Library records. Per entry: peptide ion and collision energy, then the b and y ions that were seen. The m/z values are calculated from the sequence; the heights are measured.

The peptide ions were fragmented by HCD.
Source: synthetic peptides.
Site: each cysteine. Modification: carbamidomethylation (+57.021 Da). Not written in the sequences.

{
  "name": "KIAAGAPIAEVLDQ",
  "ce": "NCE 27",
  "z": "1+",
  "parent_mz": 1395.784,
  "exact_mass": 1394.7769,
  "mass_to_charge": [474.256, 512.319, 603.298, 609.372, 674.336, 722.456, 793.493, 884.472, 922.536, 955.509, 1012.531, 1021.604, 1083.568, 1134.688, 1154.605, 1249.715, 1267.689],
  "y": [2, 25, 2, 3, 3, 30, 24, 69, 38, 6, 9, 70, 7, 56, 13, 100, 7],
  "ann": ["y4", "b6", "y5", "b7", "y6", "b8", "b9", "y8", "b10", "y9", "y10", "b11", "y11", "b12", "y12", "b13", "y13"]
}

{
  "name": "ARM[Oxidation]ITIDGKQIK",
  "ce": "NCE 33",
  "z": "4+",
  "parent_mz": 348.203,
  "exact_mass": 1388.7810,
  "mass_to_charge": [147.113, 188.094, 228.146, 260.197, 287.190, 295.160, 344.703, 375.181, 388.255, 401.245, 488.265, 516.350, 573.372, 589.313, 688.399],
  "y": [87, 25, 89, 13, 31, 8, 18, 65, 24, 12, 24, 5, 42, 7, 100],
  "ann": ["y1", "b3²⁺", "b2", "y2", "y5²⁺", "b5²⁺", "y6²⁺", "b3", "y3", "y7²⁺", "b4", "y4", "y5", "b5", "y6"]
}

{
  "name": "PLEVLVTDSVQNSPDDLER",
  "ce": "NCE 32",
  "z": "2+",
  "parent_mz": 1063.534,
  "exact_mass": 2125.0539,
  "mass_to_charge": [175.119, 211.144, 304.162, 340.187, 417.246, 439.255, 532.273, 552.339, 630.297, 647.299, 651.408, 744.352, 752.455, 831.384, 867.482, 945.427, 954.514, 1073.486, 1172.554, 1259.586, 1374.613, 1475.661, 1574.729, 1687.813, 1786.882, 1915.924],
  "y": [12, 36, 4, 100, 26, 77, 19, 41, 1, 2, 13, 19, 3, 12, 3, 11, 2, 12, 8, 23, 15, 42, 25, 12, 3, 2],
  "ann": ["y1", "b2", "y2", "b3", "y3", "b4", "y4", "b5", "y11²⁺", "y5", "b6", "y6", "b7", "y7", "b8", "y8", "b9", "y9", "y10", "y11", "y12", "y13", "y14", "y15", "y16", "y17"]
}

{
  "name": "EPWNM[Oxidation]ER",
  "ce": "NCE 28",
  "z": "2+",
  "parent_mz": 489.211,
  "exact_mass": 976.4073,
  "mass_to_charge": [175.119, 227.103, 283.124, 304.162, 376.163, 424.690, 451.197, 565.240, 751.319, 848.372],
  "y": [19, 2, 1, 28, 37, 37, 42, 100, 65, 2],
  "ann": ["y1", "b2", "y4²⁺", "y2", "y5²⁺", "y6²⁺", "y3", "y4", "y5", "y6"]
}

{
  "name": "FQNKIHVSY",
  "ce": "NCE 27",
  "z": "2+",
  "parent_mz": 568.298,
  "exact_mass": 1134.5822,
  "mass_to_charge": [182.081, 269.113, 276.134, 368.182, 384.711, 390.177, 430.735, 434.245, 477.761, 494.764, 505.241, 518.272, 618.325, 631.356, 746.420, 768.415, 860.462, 867.484, 988.521],
  "y": [58, 89, 81, 14, 66, 8, 6, 77, 75, 33, 37, 9, 15, 19, 15, 54, 100, 47, 7],
  "ann": ["y1", "y2", "b2", "y3", "b6²⁺", "b3", "y7²⁺", "b7²⁺", "b8²⁺", "y8²⁺", "y4", "b4", "y5", "b5", "y6", "b6", "y7", "b7", "y8"]
}

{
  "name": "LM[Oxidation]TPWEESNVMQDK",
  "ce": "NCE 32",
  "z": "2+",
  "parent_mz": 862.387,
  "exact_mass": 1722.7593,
  "mass_to_charge": [147.113, 261.127, 262.140, 362.174, 390.198, 521.239, 620.307, 633.277, 645.307, 681.803, 732.327, 734.350, 821.382, 950.425, 1079.467, 1203.535, 1265.547, 1362.599, 1463.647],
  "y": [9, 100, 24, 50, 18, 39, 13, 5, 3, 49, 25, 10, 33, 39, 45, 2, 32, 96, 34],
  "ann": ["y1", "b2", "y2", "b3", "y3", "y4", "y5", "y10²⁺", "b5", "y11²⁺", "y12²⁺", "y6", "y7", "y8", "y9", "b10", "y10", "y11", "y12"]
}

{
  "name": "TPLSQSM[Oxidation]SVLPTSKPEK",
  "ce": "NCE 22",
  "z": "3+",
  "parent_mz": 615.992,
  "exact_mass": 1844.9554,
  "mass_to_charge": [147.113, 187.108, 199.108, 312.192, 373.208, 393.721, 399.224, 450.263, 499.798, 501.303, 527.282, 543.314, 588.335, 614.314, 660.347, 689.383, 724.377, 761.350, 767.893, 786.436, 824.435, 848.382, 872.961, 899.520, 947.450, 998.588, 1060.534, 1085.620],
  "y": [3, 1, 9, 9, 4, 61, 2, 19, 1, 1, 3, 2, 3, 1, 6, 5, 5, 3, 22, 100, 18, 11, 3, 17, 30, 1, 12, 1],
  "ann": ["y1", "y3²⁺", "b2", "b3", "y3", "y7²⁺", "b4", "y8²⁺", "y9²⁺", "y4", "b5", "y10²⁺", "y5", "b6", "y12²⁺", "y6", "y13²⁺", "b7", "y14²⁺", "y7", "y15²⁺", "b8", "y16²⁺", "y8", "b9", "y9", "b10", "y10"]
}

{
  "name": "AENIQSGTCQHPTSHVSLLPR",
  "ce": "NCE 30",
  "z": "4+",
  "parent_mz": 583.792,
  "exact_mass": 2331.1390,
  "mass_to_charge": [175.119, 201.087, 272.172, 315.130, 385.256, 415.235, 428.214, 454.769, 498.340, 505.293, 511.265, 544.947, 553.819, 556.273, 563.955, 585.372, 592.965, 622.349, 635.651, 673.346, 684.440, 711.360, 766.394, 816.917, 821.499, 845.428, 888.944, 952.973, 1106.632],
  "y": [6, 72, 11, 94, 9, 10, 24, 4, 11, 3, 10, 9, 53, 4, 33, 71, 100, 20, 31, 9, 22, 5, 14, 7, 3, 30, 54, 13, 14],
  "ann": ["y1", "b2", "y2", "b3", "y3", "y11³⁺", "b4", "y8²⁺", "y4", "y9²⁺", "y13³⁺", "y14³⁺", "y10²⁺", "b5", "y15³⁺", "y5", "y16³⁺", "y11²⁺", "y17³⁺", "y18³⁺", "y6", "y19³⁺", "y13²⁺", "y14²⁺", "y7", "y15²⁺", "y16²⁺", "y17²⁺", "y10"]
}

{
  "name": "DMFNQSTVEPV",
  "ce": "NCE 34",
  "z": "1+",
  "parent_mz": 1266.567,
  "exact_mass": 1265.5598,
  "mass_to_charge": [118.086, 215.139, 247.075, 344.182, 394.143, 508.186, 636.245, 723.277, 824.324, 923.393, 1052.435],
  "y": [9, 62, 74, 4, 64, 64, 100, 26, 8, 8, 3],
  "ann": ["y1", "y2", "b2", "y3", "b3", "b4", "b5", "b6", "b7", "b8", "b9"]
}

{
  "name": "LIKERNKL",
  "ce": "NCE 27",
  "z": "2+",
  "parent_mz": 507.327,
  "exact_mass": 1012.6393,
  "mass_to_charge": [227.175, 394.243, 441.780, 450.785, 530.341, 659.383, 787.478, 900.562],
  "y": [17, 92, 93, 72, 9, 27, 100, 15],
  "ann": ["b2", "y6²⁺", "b7²⁺", "y7²⁺", "y4", "y5", "y6", "y7"]
}

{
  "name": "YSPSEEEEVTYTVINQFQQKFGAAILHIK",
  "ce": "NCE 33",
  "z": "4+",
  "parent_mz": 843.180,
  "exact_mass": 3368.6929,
  "mass_to_charge": [147.113, 251.103, 260.197, 348.155, 397.256, 510.340, 694.461, 750.938, 814.967, 822.520, 871.989, 928.531, 951.358, 969.588, 978.065, 1028.589, 1110.120, 1160.644],
  "y": [24, 30, 18, 22, 23, 19, 14, 39, 21, 24, 72, 100, 12, 28, 48, 49, 47, 21],
  "ann": ["y1", "b2", "y2", "b3", "y3", "y4", "y6", "y13²⁺", "y14²⁺", "y8", "y15²⁺", "y16²⁺", "b8", "y9", "y17²⁺", "y18²⁺", "y19²⁺", "y20²⁺"]
}

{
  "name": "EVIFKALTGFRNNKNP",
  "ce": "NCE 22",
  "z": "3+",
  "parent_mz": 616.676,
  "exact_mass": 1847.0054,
  "mass_to_charge": [116.071, 229.118, 230.114, 342.202, 473.746, 580.812, 680.378, 745.909, 753.912, 809.957, 810.454, 866.978],
  "y": [48, 16, 21, 7, 3, 4, 14, 3, 26, 79, 100, 48],
  "ann": ["y1", "b2", "y2", "b3", "y8²⁺", "y10²⁺", "y12²⁺", "b13²⁺", "y13²⁺", "b14²⁺", "y14²⁺", "b15²⁺"]
}

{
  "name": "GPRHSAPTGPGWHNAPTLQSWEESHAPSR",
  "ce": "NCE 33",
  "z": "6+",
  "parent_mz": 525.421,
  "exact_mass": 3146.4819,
  "mass_to_charge": [155.081, 175.119, 262.151, 268.140, 284.154, 303.659, 327.670, 352.185, 359.204, 366.837, 392.191, 402.709, 430.241, 456.712, 484.901, 508.257, 508.580, 540.931, 542.262, 549.752, 567.300, 574.613, 593.268, 601.297, 606.311, 612.308, 654.332, 657.297, 669.826, 726.848, 762.366, 783.374, 804.411, 912.417, 1098.496],
  "y": [20, 49, 5, 10, 15, 51, 17, 21, 100, 5, 15, 18, 66, 43, 32, 23, 80, 5, 9, 52, 51, 26, 97, 10, 96, 7, 37, 12, 12, 16, 40, 33, 13, 22, 6],
  "ann": ["b2", "y1", "y2", "b5²⁺", "y5²⁺", "b6²⁺", "y6²⁺", "b7²⁺", "y3", "y9³⁺", "y7²⁺", "b8²⁺", "y4", "y8²⁺", "b14³⁺", "b11²⁺", "b15³⁺", "b16³⁺", "y14³⁺", "y9²⁺", "y5", "b17³⁺", "y10²⁺", "b12²⁺", "b6", "b18³⁺", "y6", "y11²⁺", "b13²⁺", "b14²⁺", "b15²⁺", "y7", "b8", "y8", "y9"]
}

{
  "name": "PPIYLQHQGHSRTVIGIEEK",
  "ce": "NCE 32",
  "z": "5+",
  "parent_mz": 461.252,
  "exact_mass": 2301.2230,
  "mass_to_charge": [147.113, 195.113, 259.645, 276.155, 308.197, 405.198, 425.235, 442.577, 471.260, 472.249, 489.264, 505.932, 517.775, 518.282, 530.950, 538.955, 566.322, 575.304, 576.650, 584.344, 595.657, 611.331, 634.852, 663.362, 665.685, 688.388, 712.403, 719.380, 727.392, 758.394, 795.921, 807.929, 849.462, 859.950, 892.981, 916.492],
  "y": [87, 9, 4, 60, 21, 66, 12, 3, 55, 29, 19, 81, 3, 28, 25, 100, 19, 93, 16, 14, 63, 10, 7, 15, 28, 18, 24, 4, 16, 14, 27, 29, 12, 4, 23, 3],
  "ann": ["y1", "b2", "y4²⁺", "y2", "b3", "y3", "b7²⁺", "y12³⁺", "b4", "b12³⁺", "b8²⁺", "b13³⁺", "b9²⁺", "y4", "y14³⁺", "b14³⁺", "y10²⁺", "y5", "b15³⁺", "b5", "b16³⁺", "y16³⁺", "y11²⁺", "y12²⁺", "y17³⁺", "y6", "b6", "b19³⁺", "y13²⁺", "b13²⁺", "y14²⁺", "b14²⁺", "b7", "y15²⁺", "b16²⁺", "y16²⁺"]
}